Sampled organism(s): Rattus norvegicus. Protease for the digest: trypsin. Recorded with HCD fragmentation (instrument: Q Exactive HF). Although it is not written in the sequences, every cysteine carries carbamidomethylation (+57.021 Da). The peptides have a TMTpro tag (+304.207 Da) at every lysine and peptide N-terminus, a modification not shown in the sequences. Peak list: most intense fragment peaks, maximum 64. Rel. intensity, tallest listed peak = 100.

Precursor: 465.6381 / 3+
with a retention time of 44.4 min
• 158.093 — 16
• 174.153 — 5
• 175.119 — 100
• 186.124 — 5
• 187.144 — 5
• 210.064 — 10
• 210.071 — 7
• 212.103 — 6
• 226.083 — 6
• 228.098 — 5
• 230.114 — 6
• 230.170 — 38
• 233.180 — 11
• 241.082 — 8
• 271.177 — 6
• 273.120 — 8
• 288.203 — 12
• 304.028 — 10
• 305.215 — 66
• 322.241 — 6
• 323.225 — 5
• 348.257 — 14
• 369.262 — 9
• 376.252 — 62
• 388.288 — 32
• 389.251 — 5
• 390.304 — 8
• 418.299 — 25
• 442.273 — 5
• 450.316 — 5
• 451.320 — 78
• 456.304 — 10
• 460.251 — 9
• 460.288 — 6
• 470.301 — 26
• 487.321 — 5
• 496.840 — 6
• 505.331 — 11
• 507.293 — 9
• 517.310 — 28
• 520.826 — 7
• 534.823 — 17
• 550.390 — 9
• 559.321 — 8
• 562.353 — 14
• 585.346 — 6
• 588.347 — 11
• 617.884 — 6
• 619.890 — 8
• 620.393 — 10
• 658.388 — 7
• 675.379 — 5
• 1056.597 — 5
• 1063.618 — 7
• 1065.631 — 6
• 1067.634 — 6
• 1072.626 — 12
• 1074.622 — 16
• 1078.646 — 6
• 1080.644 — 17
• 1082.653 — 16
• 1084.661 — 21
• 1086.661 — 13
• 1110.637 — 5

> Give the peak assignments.
175.12 y1, 305.22 intact tag, 158.09 y1-17, 369.26 b1(2+), 460.25 y4, 559.32 y5, 273.12 y2-17, 658.39 y6, 496.84 b4(2+)

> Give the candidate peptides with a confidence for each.
1) KVVGLDR, probability 0.99
Probably co-isolated: LSGTGSAGATIR (3+, m/z 465.60): 288.20 y2, 389.25 y3, 460.29 y4, 505.33 b2, 517.31 y5, 562.35 b3, 588.35 y6, 675.38 y7